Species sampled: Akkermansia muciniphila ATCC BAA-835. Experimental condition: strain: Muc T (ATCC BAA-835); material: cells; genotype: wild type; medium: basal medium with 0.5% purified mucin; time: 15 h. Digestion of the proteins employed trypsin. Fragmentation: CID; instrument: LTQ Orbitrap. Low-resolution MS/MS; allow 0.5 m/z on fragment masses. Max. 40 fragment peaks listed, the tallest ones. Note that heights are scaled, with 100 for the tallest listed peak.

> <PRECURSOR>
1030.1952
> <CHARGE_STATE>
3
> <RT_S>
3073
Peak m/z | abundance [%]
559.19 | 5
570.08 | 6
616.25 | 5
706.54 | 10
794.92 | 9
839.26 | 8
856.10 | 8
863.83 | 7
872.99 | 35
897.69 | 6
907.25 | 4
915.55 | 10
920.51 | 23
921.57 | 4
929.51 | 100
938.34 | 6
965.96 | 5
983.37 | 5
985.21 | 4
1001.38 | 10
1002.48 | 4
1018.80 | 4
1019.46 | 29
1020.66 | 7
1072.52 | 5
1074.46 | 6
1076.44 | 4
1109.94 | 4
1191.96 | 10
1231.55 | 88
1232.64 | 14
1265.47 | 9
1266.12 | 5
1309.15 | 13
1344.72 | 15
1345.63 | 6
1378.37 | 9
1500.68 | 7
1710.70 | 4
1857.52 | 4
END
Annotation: 706.54 is y6 | 1344.72 is y12 | 1500.68 is y14 +GV | 856.10 is y16(2+) +PI | 1019.46 is b10 | 1378.37 is b13 +PDM[+15.9949] | 794.92 is b15(2+) +PI | 872.99 is b17(2+) +GV | 1191.96 is b23(2+) | 1265.47 is b24(2+) +F | 1309.15 is b25(2+) +S | 1001.38 is b10-18 | 863.83 is b17-18(2+) | 929.51 is y17(2+) or b18(2+) | 1231.55 is y11 or b12 | 1020.66 is b10 M+1 | 1345.63 is y12 M+1
Proposed peptides: {"GFATGDENKVPDM[+15.9949]PIGVIPIDSIFSPVTR": "80%", "GFSTGDENKVPDMPIGVIPIDSIFSPVTR": "5%"}
Measured neutral mass: 3087.564 Da